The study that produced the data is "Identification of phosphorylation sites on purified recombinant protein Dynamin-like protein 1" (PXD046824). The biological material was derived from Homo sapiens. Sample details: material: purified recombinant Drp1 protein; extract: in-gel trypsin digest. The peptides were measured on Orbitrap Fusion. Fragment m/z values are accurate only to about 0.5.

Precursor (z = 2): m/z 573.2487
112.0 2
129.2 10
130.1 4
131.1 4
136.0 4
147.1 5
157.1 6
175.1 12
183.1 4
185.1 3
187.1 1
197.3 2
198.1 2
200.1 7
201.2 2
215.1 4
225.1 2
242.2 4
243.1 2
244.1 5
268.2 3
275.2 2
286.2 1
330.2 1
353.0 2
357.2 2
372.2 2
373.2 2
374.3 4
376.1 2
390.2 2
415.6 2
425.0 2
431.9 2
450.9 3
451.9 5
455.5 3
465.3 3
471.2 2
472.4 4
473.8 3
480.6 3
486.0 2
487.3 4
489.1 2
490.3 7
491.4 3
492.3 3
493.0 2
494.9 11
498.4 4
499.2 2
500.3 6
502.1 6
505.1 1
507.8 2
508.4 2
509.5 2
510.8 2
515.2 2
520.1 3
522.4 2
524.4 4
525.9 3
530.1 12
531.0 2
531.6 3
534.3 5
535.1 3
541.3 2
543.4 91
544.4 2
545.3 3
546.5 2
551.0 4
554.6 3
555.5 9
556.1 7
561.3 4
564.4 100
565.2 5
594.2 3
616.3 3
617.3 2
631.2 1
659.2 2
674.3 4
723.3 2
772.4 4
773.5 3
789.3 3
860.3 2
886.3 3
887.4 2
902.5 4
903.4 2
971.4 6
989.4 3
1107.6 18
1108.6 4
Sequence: Y(ph)EVGENNLK (confident, 99%)
PTMs: phosphorylation on Y1
Molecular formula: C46H73N12O20P
Monoisotopic mass: 1144.4802 Da
Precursor mass error: +2.3 ppm
Intensity explained: 27%
Cleavages seen: 5 of 8
Peak identities:
* 129.2 = y1-H2O
* 147.1 = y1
* 242.2 = y2-H2O
* 357.2 = y3-NH3
* 374.3 = y3
* 564.4 = precursor-H2O++
* 674.3 = y6
* 772.4 = b6
* 886.3 = b7
* 887.4 = b7 iso1
* 902.5 = y8
* 903.4 = y8 iso1